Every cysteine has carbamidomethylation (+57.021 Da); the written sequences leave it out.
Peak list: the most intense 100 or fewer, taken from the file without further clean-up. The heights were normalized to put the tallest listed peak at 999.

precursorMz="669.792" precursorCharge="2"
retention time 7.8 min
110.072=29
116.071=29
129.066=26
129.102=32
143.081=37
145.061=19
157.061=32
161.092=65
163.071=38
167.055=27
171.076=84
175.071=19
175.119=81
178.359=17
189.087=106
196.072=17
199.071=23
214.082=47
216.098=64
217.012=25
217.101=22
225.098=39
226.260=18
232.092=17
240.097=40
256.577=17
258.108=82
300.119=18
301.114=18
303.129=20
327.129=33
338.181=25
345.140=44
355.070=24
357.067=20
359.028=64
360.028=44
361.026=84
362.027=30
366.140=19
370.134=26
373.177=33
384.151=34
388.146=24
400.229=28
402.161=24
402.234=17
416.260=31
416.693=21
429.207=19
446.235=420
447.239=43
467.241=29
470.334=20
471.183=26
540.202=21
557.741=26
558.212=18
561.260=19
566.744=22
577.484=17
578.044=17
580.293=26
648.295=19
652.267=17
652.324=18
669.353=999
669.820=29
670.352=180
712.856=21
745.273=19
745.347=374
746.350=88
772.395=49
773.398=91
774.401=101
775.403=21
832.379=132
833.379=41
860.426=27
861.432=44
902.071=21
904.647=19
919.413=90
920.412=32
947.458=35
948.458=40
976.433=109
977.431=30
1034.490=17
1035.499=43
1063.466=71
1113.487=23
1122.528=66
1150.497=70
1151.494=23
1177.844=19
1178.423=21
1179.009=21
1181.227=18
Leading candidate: STSSGSSPSDPSSR (prob. 99%)
Chemical formula: C50H83N17O26
Theoretical neutral mass: 1337.5695 Da
Share of listed intensity explained: 42%
From protein: Large ribosomal subunit protein uL23m (A0A0F7SHD2)
Position in protein: 38-51
Protein's organism: Phaffia rhodozyma
Precursor neutral mass: 1337.569 Da
Cleavage: one end was not made by the enzyme
Residues the ladder does not order: S1-T2, P11-S13
Fragment matches: 175.119 [y1] | 446.235 [y4] | 561.260 [y5] | 648.295 [y6] | 745.347 [y7] | 373.177 [y7^2] | 832.379 [y8] | 416.693 [y8^2] | 919.413 [y9] | 976.433 [y10] | 1063.466 [y11] | 1150.497 [y12] | 189.087 [b2] | 429.207 [y4-NH3] | 566.744 [y12-H2O^2] | 171.076 [b2-H2O] | 258.108 [b3-H2O] | 345.140 [b4-H2O] | 402.161 [b5-H2O] | 161.092 [a2] | 145.061 [internal SG] | 157.061 [internal SS-H2O] | 175.071 [internal SS] | 214.082 [internal SSG-H2O] | 232.092 [internal SSG] | 300.119 [internal PSD] | 447.239 [y4 isotope] | 746.350 [y7 isotope] | 833.379 [y8 isotope] | 920.412 [y9 isotope] | 977.431 [y10 isotope] | 1151.494 [y12 isotope]

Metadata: The analysed material came from Phaffia rhodozyma. The sample was digested using trypsin. The measurements used Q Exactive HF-X as the mass spectrometer and HCD for fragmentation.